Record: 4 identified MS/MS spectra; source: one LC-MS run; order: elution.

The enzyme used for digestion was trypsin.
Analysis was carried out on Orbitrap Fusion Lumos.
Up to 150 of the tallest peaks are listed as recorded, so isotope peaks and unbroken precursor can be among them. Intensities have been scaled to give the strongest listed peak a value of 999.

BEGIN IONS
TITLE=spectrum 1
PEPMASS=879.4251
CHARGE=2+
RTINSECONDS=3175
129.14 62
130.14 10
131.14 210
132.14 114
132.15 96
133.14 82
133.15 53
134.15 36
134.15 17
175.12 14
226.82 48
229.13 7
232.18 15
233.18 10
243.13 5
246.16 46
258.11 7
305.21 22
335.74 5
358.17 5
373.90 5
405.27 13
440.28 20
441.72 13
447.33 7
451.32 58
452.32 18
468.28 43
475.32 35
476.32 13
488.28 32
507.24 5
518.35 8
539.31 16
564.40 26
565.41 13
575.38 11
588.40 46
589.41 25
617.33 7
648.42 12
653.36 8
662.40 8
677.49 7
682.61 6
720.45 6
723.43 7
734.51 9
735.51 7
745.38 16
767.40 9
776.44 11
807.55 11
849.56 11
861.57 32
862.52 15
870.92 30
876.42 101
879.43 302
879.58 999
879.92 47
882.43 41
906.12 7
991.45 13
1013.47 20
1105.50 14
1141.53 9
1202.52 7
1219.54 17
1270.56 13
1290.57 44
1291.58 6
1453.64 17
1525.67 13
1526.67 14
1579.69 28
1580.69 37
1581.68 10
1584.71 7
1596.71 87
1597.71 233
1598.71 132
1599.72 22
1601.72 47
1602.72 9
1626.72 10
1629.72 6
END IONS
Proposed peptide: [TMTpro]-YANNDMQELEAR
Confidence: 0.99
Not ruled out: none
Molecular formula: C67[13C]7H117N19[15N]2O26S
Calculated monoisotopic mass: 1756.8375 Da
Error: -1.0 ppm
Identified fragments: 129.14: tag reporter; 130.14: tag reporter; 131.14: tag reporter; 132.14: tag reporter; 132.15: tag reporter; 133.14: tag reporter; 133.15: tag reporter; 134.15: tag reporter; 134.15: tag reporter; 175.12: y1; 229.13: y2-17; 246.16: y2; 305.21: intact tag; 358.17: y3-17; 440.28: a1; 468.28: b1; 488.28: y4; 539.31: b2; 617.33: y5; 653.36: b3; 745.38: y6; 767.40: b4; 870.92: parent-17(2+); 876.42: y7; 879.43: parent(2+); 879.92: parent(2+) isotope; 882.43: b5; 991.45: y8; 1013.47: b6; 1105.50: y9; 1141.53: b7; 1202.52: y10-17; 1219.54: y10; 1270.56: b8; 1290.57: y11; 1291.58: y11 isotope

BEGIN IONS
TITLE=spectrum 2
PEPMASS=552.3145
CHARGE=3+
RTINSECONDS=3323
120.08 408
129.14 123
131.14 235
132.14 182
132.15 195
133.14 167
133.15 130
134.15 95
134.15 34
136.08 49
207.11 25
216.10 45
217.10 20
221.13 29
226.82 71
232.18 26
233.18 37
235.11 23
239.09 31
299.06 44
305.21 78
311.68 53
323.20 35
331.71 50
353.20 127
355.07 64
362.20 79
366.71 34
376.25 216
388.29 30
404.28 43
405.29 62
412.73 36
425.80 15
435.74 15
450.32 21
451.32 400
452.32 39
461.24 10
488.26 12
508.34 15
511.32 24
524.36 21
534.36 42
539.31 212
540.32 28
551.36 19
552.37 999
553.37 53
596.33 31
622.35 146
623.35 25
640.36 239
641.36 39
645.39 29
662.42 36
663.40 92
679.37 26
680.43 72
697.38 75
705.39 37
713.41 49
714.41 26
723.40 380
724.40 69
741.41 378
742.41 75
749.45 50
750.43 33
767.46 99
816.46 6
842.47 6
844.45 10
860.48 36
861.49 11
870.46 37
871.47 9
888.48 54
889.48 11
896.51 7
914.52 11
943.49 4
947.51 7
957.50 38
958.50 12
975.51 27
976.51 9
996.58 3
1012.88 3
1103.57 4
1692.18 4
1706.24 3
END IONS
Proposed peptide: [TMTpro]-AYTTFSQTK[TMTpro]
Confidence: 0.99
Not ruled out: none
Molecular formula: C63[13C]14H121N13[15N]4O22
Calculated monoisotopic mass: 1653.9223 Da
Error: -0.4 ppm
Identified fragments: 120.08: imm(F); 129.14: tag reporter; 131.14: tag reporter; 132.14: tag reporter; 132.15: tag reporter; 133.14: tag reporter; 133.15: tag reporter; 134.15: tag reporter; 134.15: tag reporter; 136.08: imm(Y); 207.11: internal FS-28; 216.10: internal SQ; 217.10: internal FS-18; 235.11: internal FS; 305.21: intact tag; 331.71: y3-18(2+); 376.25: b1; 451.32: y1; 452.32: y1 isotope; 511.32: a2; 534.36: y2-18; 539.31: b2; 540.32: b2 isotope; 622.35: b3-18; 623.35: b3-18 isotope; 640.36: b3; 641.36: b3 isotope; 662.42: y3-18; 663.40: y3-17; 680.43: y3; 713.41: a4; 714.41: a4 isotope; 723.40: b4-18; 724.40: b4-18 isotope; 741.41: b4; 742.41: b4 isotope; 749.45: y4-18; 750.43: y4-17; 767.46: y4; 860.48: a5; 861.49: a5 isotope; 870.46: b5-18; 871.47: b5-18 isotope; 888.48: b5; 889.48: b5 isotope; 896.51: y5-18; 914.52: y5; 947.51: a6; 957.50: b6-18; 958.50: b6-18 isotope; 975.51: b6; 976.51: b6 isotope; 1103.57: b7

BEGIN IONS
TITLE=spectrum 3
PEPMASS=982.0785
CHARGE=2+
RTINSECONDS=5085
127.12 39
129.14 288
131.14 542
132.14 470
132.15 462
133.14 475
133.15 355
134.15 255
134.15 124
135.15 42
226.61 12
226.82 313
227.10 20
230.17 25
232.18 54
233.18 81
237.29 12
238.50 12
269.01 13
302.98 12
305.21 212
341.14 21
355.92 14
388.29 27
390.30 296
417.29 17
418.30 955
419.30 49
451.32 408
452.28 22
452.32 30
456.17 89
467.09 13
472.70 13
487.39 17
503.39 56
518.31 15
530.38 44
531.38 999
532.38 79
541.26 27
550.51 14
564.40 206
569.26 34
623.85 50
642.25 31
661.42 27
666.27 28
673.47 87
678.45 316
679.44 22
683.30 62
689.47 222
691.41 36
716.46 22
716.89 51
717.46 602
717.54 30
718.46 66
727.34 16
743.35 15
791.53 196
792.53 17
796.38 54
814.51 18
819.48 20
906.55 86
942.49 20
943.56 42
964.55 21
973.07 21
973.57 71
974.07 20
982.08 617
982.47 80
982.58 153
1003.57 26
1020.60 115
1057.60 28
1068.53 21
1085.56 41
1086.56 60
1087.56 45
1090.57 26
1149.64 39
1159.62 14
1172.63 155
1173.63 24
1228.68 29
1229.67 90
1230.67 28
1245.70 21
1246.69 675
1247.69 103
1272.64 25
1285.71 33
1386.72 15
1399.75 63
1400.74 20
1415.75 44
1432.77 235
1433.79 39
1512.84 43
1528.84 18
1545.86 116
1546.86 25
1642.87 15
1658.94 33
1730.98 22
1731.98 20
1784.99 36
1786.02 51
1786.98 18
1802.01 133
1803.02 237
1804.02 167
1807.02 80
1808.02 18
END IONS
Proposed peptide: [TMTpro]-IIWPENDINLK[TMTpro]
Confidence: 0.99
Not ruled out: none
Molecular formula: C79[13C]14H149N17[15N]4O24
Calculated monoisotopic mass: 1962.1435 Da
Error: -0.6 ppm
Identified fragments: 127.12: tag reporter; 129.14: tag reporter; 131.14: tag reporter; 132.14: tag reporter; 132.15: tag reporter; 133.14: tag reporter; 133.15: tag reporter; 134.15: tag reporter; 134.15: tag reporter; 135.15: tag reporter; 227.10: internal PE; 305.21: intact tag; 341.14: internal PEN; 390.30: a1; 418.30: b1; 419.30: b1 isotope; 451.32: y1; 452.32: y1 isotope; 456.17: internal PEND; 503.39: a2; 531.38: b2; 532.38: b2 isotope; 564.40: y2; 569.26: internal PENDI; 623.85: y8(2+); 661.42: y3-17; 678.45: y3; 683.30: internal PENDIN; 689.47: a3; 716.89: y9(2+); 717.46: b3; 791.53: y4; 792.53: y4 isotope; 814.51: b4; 906.55: y5; 943.56: b5; 973.07: parent-18(2+); 973.57: parent-17(2+); 974.07: parent-17(2+) isotope; 982.08: parent(2+); 982.58: parent(2+) isotope; 1003.57: y6-17; 1020.60: y6; 1057.60: b6; 1149.64: y7; 1172.63: b7; 1173.63: b7 isotope; 1228.68: y8-18; 1229.67: y8-17; 1230.67: y8-17 isotope; 1246.69: y8; 1247.69: y8 isotope; 1285.71: b8; 1399.75: b9; 1415.75: y9-17; 1432.77: y9; 1512.84: b10; 1528.84: y10-17; 1545.86: y10; 1546.86: y10 isotope

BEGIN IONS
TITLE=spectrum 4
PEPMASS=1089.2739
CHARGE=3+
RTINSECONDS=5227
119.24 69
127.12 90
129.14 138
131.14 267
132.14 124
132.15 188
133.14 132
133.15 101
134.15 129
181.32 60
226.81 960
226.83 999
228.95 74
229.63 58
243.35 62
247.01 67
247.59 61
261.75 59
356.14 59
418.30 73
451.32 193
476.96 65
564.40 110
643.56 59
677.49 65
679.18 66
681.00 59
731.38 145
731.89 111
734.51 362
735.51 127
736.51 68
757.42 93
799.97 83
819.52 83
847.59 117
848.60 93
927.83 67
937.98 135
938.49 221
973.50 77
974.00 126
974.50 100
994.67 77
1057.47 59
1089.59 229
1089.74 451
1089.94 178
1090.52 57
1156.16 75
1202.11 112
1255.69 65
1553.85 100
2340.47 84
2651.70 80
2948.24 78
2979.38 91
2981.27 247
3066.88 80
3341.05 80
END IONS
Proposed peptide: [TMTpro]-IHYREEITDGLENAPQTFIGLLK[TMTpro]
Confidence: 0.90
Not ruled out: none
Molecular formula: C136[13C]14H239N33[15N]4O43
Calculated monoisotopic mass: 3264.8004 Da
Error: -0.1 ppm
Identified fragments: 127.12: tag reporter; 129.14: tag reporter; 131.14: tag reporter; 132.14: tag reporter; 132.15: tag reporter; 133.14: tag reporter; 133.15: tag reporter; 134.15: tag reporter; 418.30: b1; 451.32: y1; 564.40: y2; 677.49: y3; 731.38: b9(2+); 731.89: b9(2+) isotope; 734.51: y4; 735.51: y4 isotope; 736.51: y4 2nd isotope; 847.59: y5; 848.60: y5 isotope; 937.98: b13(2+); 938.49: b13(2+) isotope; 973.50: b14(2+); 974.00: b14(2+) isotope; 974.50: b14(2+) 2nd isotope; 994.67: y6